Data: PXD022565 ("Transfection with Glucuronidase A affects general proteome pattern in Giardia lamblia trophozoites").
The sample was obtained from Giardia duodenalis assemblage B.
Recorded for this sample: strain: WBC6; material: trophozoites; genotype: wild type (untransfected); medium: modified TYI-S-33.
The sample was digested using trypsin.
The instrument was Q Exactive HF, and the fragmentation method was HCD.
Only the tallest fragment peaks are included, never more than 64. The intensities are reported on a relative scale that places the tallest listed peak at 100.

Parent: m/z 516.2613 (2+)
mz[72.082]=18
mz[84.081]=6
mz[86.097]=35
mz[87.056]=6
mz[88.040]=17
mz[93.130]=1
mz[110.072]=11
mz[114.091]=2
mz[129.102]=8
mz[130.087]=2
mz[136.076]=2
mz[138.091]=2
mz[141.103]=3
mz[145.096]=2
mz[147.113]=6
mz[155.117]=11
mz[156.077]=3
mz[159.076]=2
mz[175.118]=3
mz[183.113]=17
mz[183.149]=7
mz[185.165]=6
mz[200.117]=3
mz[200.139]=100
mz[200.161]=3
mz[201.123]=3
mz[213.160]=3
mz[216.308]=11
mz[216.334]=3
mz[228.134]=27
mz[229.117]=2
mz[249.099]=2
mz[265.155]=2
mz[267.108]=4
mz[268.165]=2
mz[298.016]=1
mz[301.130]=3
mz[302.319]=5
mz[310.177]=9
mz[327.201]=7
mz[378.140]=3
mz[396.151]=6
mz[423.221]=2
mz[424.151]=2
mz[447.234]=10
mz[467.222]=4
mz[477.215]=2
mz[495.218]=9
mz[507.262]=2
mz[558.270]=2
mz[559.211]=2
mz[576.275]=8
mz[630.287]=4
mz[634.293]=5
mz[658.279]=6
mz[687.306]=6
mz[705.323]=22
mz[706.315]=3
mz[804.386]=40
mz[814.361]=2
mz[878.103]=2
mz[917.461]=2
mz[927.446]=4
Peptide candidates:
* NLVEEHYK: 99%
Calculated monoisotopic mass: 1030.5084 Da; Explained intensity: 74%; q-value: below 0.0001; Protein: nucleoside-diphosphate kinase (QR46_3712, A0A132NRF6); Location: 45-52; Observed mass: 1030.508 Da
Fragment matches:
  72.08 V immonium
  84.08 K-17 immonium
  86.10 L/I immonium
  87.06 a1
  110.07 H immonium
  129.10 y1-18
  130.09 y1-17
  136.08 Y immonium
  147.11 y1
  185.17 LV-28 internal
  200.14 a2
  201.12 VE-28 internal
  213.16 LV internal
  228.13 b2
  229.12 VE internal
  249.10 EH-18 internal
  267.11 EH internal
  301.13 HY internal
  310.18 y2
  327.20 b3
  378.14 EEH-18 internal
  396.15 EEH internal
  447.23 y3
  495.22 VEEH internal
  507.26 precursor-18^2+
  558.27 y4-18
  559.21 EEHY internal
  576.28 y4
  687.31 y5-18
  705.32 y5
  804.39 y6
  917.46 y7